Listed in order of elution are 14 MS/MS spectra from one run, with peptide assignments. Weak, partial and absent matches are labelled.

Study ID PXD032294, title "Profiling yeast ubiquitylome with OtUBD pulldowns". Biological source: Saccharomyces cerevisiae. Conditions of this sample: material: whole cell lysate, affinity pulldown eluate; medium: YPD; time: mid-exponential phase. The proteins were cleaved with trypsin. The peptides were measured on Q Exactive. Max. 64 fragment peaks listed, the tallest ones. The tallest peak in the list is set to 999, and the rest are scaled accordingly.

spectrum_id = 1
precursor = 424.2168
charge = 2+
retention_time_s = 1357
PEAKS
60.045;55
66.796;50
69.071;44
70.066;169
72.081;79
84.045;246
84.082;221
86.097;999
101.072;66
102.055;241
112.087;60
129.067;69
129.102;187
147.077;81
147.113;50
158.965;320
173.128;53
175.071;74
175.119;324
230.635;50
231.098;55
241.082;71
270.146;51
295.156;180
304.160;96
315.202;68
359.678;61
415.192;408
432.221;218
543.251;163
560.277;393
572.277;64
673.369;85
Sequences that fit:
#1 SSIQQER (high, 99%)
Modifications: none; Chemical formula: C33H58N12O14; Calculated monoisotopic mass: 846.4195 Da; Precursor error: -0.6 ppm; Organism: Saccharomyces cerevisiae; Measured neutral mass: 846.419 Da
Annotated peaks: 175.119 [y1]; 304.160 [y2]; 432.221 [y3]; 560.277 [y4]; 673.369 [y5]; 175.071 [b2]; 415.192 [y3-NH3]; 543.251 [y4-NH3]; 270.146 [b3-H2O]; 60.045 [a1]; 147.077 [a2]; 84.045 [imm. E-H2O]; 86.097 [imm. L/I]; 101.072 [imm. Q]; 102.055 [imm. E]; 112.087 [imm. R-NH3]

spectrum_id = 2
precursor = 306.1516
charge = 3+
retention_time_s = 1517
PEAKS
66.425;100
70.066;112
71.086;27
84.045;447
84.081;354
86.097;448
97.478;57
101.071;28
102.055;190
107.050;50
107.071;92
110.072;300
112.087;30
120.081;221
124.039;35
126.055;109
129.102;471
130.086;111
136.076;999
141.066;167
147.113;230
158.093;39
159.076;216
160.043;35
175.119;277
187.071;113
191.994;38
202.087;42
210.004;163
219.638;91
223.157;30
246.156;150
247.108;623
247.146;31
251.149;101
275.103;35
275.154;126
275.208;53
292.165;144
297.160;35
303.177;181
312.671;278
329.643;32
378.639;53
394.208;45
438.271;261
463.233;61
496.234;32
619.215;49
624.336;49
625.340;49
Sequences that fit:
#1 EYGEYKK (high, 99%)
Modifications: none; Chemical formula: C42H61N9O14; Calculated monoisotopic mass: 915.4338 Da; Precursor error: -0.9 ppm; Organism: Saccharomyces cerevisiae; Measured neutral mass: 915.433 Da
Annotated peaks: 147.113 [y1]; 275.208 [y2]; 438.271 [y3]; 219.638 [y3 2+]; 624.336 [y5]; 312.671 [y5 2+]; 129.102 [y1-H2O]; 130.086 [y1-NH3]; 275.154 [y4-H2O 2+]; 275.103 [b2-H2O]; 102.055 [a1]; 84.045 [imm. E-H2O]; 84.081 [imm. K-NH3]; 136.076 [imm. Y]

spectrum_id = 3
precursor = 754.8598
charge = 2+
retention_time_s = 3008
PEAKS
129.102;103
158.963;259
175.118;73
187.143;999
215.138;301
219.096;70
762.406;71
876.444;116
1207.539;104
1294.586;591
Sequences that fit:
#1 TISSDENSNSSVIR (fairly high, 90%)
Modifications: none; Chemical formula: C59H101N19O27; Calculated monoisotopic mass: 1507.7114 Da; Precursor error: -4.2 ppm; Organism: Saccharomyces cerevisiae; Measured neutral mass: 1507.705 Da
Annotated peaks: 175.118 [y1]; 762.406 [y7]; 876.444 [y8]; 1207.539 [y11]; 1294.586 [y12]; 215.138 [b2]; 187.143 [a2]

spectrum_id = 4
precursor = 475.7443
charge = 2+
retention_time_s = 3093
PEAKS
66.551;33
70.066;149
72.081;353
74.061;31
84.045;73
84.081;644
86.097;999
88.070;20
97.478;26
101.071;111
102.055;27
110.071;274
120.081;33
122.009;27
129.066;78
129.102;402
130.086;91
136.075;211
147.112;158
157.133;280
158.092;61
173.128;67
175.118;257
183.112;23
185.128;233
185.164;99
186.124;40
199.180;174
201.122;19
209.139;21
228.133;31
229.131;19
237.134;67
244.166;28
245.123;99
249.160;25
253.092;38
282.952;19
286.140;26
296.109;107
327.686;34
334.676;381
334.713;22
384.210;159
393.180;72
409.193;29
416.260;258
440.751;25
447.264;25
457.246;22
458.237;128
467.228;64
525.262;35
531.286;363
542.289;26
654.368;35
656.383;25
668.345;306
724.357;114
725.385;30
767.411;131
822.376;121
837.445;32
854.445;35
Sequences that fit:
#1 KGEVQIC(mmts)K (high, 98%)
Modifications: methylthio (MMTS) blocking on C7; Chemical formula: C39H71N11O12S2; Calculated monoisotopic mass: 949.4725 Da; Precursor error: +1.6 ppm; Organism: Saccharomyces cerevisiae; Measured neutral mass: 949.474 Da
Annotated peaks: 147.112 [y1]; 296.109 [y2]; 409.193 [y3]; 822.376 [y7]; 186.124 [b2]; 542.289 [b5]; 129.102 [y1-H2O]; 130.086 [y1-NH3]; 525.262 [b5-NH3]; 467.228 [precursor-NH3 2+]; 286.140 [internal GEV]; 72.081 [imm. V]; 84.045 [imm. E-H2O]; 84.081 [imm. K-NH3]; 86.097 [imm. L/I]; 101.071 [imm. Q]; 102.055 [imm. E]

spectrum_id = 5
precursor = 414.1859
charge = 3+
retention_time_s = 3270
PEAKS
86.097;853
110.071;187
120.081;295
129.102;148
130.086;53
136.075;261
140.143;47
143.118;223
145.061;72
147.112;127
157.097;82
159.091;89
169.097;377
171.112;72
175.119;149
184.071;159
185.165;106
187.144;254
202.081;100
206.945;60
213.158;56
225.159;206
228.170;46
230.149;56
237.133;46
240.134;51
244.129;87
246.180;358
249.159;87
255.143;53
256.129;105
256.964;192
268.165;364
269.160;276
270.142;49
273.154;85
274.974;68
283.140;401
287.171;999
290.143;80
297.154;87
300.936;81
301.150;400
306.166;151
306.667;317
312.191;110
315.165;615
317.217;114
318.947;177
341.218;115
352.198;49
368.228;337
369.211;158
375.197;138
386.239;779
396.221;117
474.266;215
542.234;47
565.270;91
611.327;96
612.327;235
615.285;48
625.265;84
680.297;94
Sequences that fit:
#1 LYFQM(ox)HDDR (fairly high, 90%)
Modifications: oxidation on M5; Chemical formula: C54H77N15O17S; Calculated monoisotopic mass: 1239.5343 Da; Precursor error: +1.3 ppm; Organism: Saccharomyces cerevisiae; Measured neutral mass: 1239.536 Da
Annotated peaks: 175.119 [y1]; 290.143 [y2]; 542.234 [y4]; 625.265 [y5-CH4SO]; 249.159 [a2]; 396.221 [a3]; 86.097 [imm. L/I]; 110.071 [imm. H]; 120.081 [imm. F]; 136.075 [imm. Y]

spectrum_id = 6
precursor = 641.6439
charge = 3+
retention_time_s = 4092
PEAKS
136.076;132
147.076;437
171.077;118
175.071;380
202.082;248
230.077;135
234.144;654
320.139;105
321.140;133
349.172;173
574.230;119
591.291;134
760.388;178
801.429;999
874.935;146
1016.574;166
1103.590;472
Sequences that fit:
#1 SSNDTSDISSKPLLEDSK (fairly high, 90%)
Modifications: none; Chemical formula: C78H131N21O35; Calculated monoisotopic mass: 1921.9116 Da; Precursor error: -0.9 ppm; Organism: Saccharomyces cerevisiae; Measured neutral mass: 1921.910 Da
Annotated peaks: 234.144 [y2]; 349.172 [y3]; 591.291 [y5]; 801.429 [y7]; 1016.574 [y9]; 1103.590 [y10]; 760.388 [y14 2+]; 874.935 [y16 2+]; 175.071 [b2]; 147.076 [a2]; 202.082 [internal SN]; 230.077 [internal ND]

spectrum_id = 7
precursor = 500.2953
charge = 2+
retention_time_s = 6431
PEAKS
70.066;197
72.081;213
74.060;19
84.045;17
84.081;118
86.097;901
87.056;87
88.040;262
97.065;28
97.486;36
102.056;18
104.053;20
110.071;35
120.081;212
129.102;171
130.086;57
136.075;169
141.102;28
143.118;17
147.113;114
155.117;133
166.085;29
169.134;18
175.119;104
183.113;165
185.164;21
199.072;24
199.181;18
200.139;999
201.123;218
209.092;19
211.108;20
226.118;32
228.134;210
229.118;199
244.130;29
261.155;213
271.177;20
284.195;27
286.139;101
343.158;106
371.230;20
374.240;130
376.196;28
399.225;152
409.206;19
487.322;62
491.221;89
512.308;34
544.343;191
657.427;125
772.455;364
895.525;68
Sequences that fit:
#1 NIDIGLLNK (high, 99%)
Modifications: none; Chemical formula: C44H78N12O14; Calculated monoisotopic mass: 998.5760 Da; Precursor error: +0.0 ppm; Organism: Saccharomyces cerevisiae; Measured neutral mass: 998.576 Da
Annotated peaks: 147.113 [y1]; 261.155 [y2]; 374.240 [y3]; 487.322 [y4]; 544.343 [y5]; 657.427 [y6]; 772.455 [y7]; 228.134 [b2]; 343.158 [b3]; 129.102 [y1-H2O]; 130.086 [y1-NH3]; 244.130 [y2-NH3]; 211.108 [b2-NH3]; 87.056 [a1]; 200.139 [a2]; 201.123 [internal ID-CO]; 229.118 [internal ID]; 284.195 [internal IGL]; 286.139 [internal DIG]; 399.225 [internal IDIG]; 84.081 [imm. K-NH3]; 86.097 [imm. L/I]; 88.040 [imm. D]

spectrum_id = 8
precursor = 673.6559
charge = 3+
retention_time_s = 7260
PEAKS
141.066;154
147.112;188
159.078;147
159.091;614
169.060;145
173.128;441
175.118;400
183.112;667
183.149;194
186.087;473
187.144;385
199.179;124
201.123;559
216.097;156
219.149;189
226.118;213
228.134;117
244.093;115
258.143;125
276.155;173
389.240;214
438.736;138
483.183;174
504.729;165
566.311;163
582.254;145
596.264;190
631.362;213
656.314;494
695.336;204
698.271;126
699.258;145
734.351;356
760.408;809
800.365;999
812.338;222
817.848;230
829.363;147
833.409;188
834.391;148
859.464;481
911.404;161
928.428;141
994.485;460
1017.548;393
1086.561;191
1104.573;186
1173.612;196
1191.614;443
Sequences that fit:
#1 IPC(mmts)HVVLADPQGSGFYNR (fairly high, 90%)
Modifications: methylthio (MMTS) blocking on C3; Chemical formula: C89H135N25O25S2; Calculated monoisotopic mass: 2017.9502 Da; Precursor error: -2.2 ppm; Organism: Saccharomyces cerevisiae; Measured neutral mass: 2017.946 Da
Annotated peaks: 175.118 [y1]; 656.314 [y5]; 800.365 [y7]; 928.428 [y8]; 596.264 [b5]; 695.336 [b6]; 994.485 [b9]; 911.404 [y8-NH3]; 504.729 [y9-NH3 2+]; 183.149 [a2]; 483.183 [internal PC(mmts)HV]; 582.254 [internal PC(mmts)HVV]

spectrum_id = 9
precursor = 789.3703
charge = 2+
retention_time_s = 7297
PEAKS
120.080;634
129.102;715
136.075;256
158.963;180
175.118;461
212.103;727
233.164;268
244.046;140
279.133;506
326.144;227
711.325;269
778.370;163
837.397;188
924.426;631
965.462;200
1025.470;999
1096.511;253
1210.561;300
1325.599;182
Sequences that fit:
#1 GVPNNATSC(mmts)TALLDR (high, 99%)
Modifications: methylthio (MMTS) blocking on C9; Chemical formula: C63H108N20O23S2; Calculated monoisotopic mass: 1576.7338 Da; Precursor error: -4.9 ppm; Organism: Saccharomyces cerevisiae; Measured neutral mass: 1576.726 Da
Annotated peaks: 175.118 [y1]; 837.397 [y7]; 924.426 [y8]; 1025.470 [y9]; 1096.511 [y10]; 1210.561 [y11]; 711.325 [y13 2+]; 129.102 [a2]; 212.103 [internal PN]; 326.144 [internal PNN]

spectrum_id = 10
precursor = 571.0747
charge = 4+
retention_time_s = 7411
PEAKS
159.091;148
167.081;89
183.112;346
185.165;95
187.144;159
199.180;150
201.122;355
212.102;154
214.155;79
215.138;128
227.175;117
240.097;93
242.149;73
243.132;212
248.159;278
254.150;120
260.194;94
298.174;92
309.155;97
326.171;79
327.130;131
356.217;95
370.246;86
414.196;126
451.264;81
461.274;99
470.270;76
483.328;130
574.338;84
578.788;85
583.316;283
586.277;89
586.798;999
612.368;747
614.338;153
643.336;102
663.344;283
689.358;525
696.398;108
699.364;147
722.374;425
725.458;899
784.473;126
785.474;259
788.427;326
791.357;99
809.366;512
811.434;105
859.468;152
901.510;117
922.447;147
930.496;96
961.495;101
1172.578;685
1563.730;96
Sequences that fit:
#1 KQILEILSALPNDQKENVTK (high, 99%)
Modifications: none; Chemical formula: C100H173N27O33; Calculated monoisotopic mass: 2280.2689 Da; Precursor error: +0.3 ppm; Organism: Saccharomyces cerevisiae; Measured neutral mass: 2280.270 Da
Annotated peaks: 248.159 [y2]; 461.274 [y4]; 961.495 [y8]; 1172.578 [y10]; 586.798 [y10 2+]; 643.336 [y11 2+]; 722.374 [y13 2+]; 370.246 [b3]; 483.328 [b4]; 612.368 [b5]; 725.458 [b6]; 298.174 [b5-NH3 2+]; 183.112 [internal LS-H2O]; 199.180 [internal IL-CO]; 201.122 [internal LS]; 212.102 [internal PN]; 214.155 [internal QI-CO]; 215.138 [internal LE-CO]; 227.175 [internal IL]; 242.149 [internal QI]; 243.132 [internal LE]; 327.130 [internal PND]; 356.217 [internal ILE]
Probably mixed in: KAEYTSELVNEWIK (3+, m/z 570.63): 260.194 [y2]; 689.358 [y5]; 788.427 [y6]; 809.366 [b7]; 901.510 [y7]; 922.447 [b8]

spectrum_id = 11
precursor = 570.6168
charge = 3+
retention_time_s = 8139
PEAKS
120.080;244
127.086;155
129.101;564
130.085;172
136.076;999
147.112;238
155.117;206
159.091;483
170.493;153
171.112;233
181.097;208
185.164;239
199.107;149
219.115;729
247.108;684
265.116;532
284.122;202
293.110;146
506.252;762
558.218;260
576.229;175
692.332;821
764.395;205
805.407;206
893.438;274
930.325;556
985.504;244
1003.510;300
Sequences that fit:
#1 EYEATIPTLWETTR (fairly high, 90%)
Modifications: none; Chemical formula: C77H116N18O26; Calculated monoisotopic mass: 1708.8308 Da; Precursor error: -1.3 ppm; Organism: Saccharomyces cerevisiae; Measured neutral mass: 1708.829 Da
Annotated peaks: 506.252 [y4]; 692.332 [y5]; 805.407 [y6]; 1003.510 [y8]; 293.110 [b2]; 985.504 [y8-H2O]; 576.229 [b5-H2O]; 265.116 [a2]; 171.112 [internal PT-CO]; 181.097 [internal PT-H2O]; 199.107 [internal PT]; 136.076 [imm. Y]; 159.091 [imm. W]

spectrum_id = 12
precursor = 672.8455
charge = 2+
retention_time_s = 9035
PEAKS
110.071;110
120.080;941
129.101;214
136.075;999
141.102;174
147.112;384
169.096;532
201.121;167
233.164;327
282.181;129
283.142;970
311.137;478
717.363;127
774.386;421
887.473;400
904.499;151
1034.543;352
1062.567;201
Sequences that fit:
#1 FYFLGNDDLLK (high, 99%)
Modifications: none; Chemical formula: C65H93N13O18; Calculated monoisotopic mass: 1343.6762 Da; Precursor error: +0.2 ppm; Organism: Saccharomyces cerevisiae; Measured neutral mass: 1343.676 Da
Annotated peaks: 147.112 [y1]; 717.363 [y6]; 774.386 [y7]; 887.473 [y8]; 1034.543 [y9]; 311.137 [b2]; 129.101 [y1-H2O]; 283.142 [a2]; 120.080 [imm. F]; 136.075 [imm. Y]

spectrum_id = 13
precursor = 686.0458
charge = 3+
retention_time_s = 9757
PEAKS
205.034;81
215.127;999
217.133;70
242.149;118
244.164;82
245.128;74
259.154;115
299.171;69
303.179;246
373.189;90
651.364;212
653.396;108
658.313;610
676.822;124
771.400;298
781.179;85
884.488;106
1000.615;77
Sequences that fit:
#1 IQIGQIPFQFILPEQER (fairly high, 90%)
Modifications: none; Chemical formula: C96H150N24O26; Calculated monoisotopic mass: 2055.1153 Da; Precursor error: +0.1 ppm; Organism: Saccharomyces cerevisiae; Measured neutral mass: 2055.116 Da
Annotated peaks: 658.313 [y5]; 771.400 [y6]; 884.488 [y7]; 242.149 [b2]; 653.396 [b6]; 299.171 [internal QIG]; 373.189 [internal PFQ]

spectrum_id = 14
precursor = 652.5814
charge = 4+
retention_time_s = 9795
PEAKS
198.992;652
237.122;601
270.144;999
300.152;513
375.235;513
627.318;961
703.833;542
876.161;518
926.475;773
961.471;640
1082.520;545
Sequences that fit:
#1 SSLADVLSILAMTYSENGKHDSLR (low, 60%)
Measured neutral mass: 2606.296 Da
Annotated peaks: 375.235 [y3]; 627.318 [y5]; 926.475 [y8]; 703.833 [y12 2+]; 961.471 [y17 2+]; 237.122 [y4-NH3 2+]; 270.144 [b3-H2O]; 300.152 [internal LAD]